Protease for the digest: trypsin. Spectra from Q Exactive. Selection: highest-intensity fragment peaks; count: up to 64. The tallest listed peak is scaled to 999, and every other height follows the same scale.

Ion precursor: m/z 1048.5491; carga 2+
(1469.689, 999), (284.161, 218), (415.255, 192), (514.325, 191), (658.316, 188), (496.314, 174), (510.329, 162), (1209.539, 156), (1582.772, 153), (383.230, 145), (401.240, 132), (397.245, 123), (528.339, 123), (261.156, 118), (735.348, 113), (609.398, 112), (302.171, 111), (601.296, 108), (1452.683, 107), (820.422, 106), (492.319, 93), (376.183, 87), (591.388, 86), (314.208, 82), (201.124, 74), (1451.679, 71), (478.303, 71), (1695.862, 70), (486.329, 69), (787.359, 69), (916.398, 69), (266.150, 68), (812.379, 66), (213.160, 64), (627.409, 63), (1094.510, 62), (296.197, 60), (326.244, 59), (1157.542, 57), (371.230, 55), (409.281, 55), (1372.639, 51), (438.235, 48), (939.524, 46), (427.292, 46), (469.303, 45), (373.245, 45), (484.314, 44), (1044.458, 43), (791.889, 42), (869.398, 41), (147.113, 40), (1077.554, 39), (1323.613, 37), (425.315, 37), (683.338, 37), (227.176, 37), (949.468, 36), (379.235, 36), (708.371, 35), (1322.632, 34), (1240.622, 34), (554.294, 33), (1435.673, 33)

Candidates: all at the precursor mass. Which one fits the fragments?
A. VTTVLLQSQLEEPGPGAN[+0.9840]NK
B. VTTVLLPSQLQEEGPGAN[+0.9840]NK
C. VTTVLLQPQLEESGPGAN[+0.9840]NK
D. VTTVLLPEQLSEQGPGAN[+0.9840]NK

(B)
Matched b and y ions per candidate: 15 for A, 20 for B, 15 for C and 16 for D.

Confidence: 0.90
Lower-ranked matches: VTTVLLPSQLQEEGPGANN[+0.9840]K (0.10)
Peak annotations (best match): y1+ 147.113; y2+ 261.156; y3+ 376.183; y6+ 601.296; y7+ 658.316; y8+ 787.359; y9+ 916.398; y10+ 1044.458; y11+ 1157.542; y13+ 1372.639; y14+ 1469.689; y14++ 735.348; y15+ 1582.772; y15++ 791.889; y16+ 1695.862; b2+ 201.124; b3+ 302.171; b4+ 401.240; b5+ 514.325; b6+ 627.409; y14-H2O+ 1451.679; b3-H2O+ 284.161; b4-H2O+ 383.230; b5-H2O+ 496.314; b6-H2O+ 609.398; a4+ 373.245; a5+ 486.329; internal-VL 213.160; internal-LL 227.176; internal-TVL-H2O 296.197; internal-TVL 314.208; internal-VLL 326.244; internal-TTVL 415.255; internal-TVLL 427.292; internal-PSQLQ 554.294; internal-PSQLQE 683.338; y14-H2O+ 13C 1452.683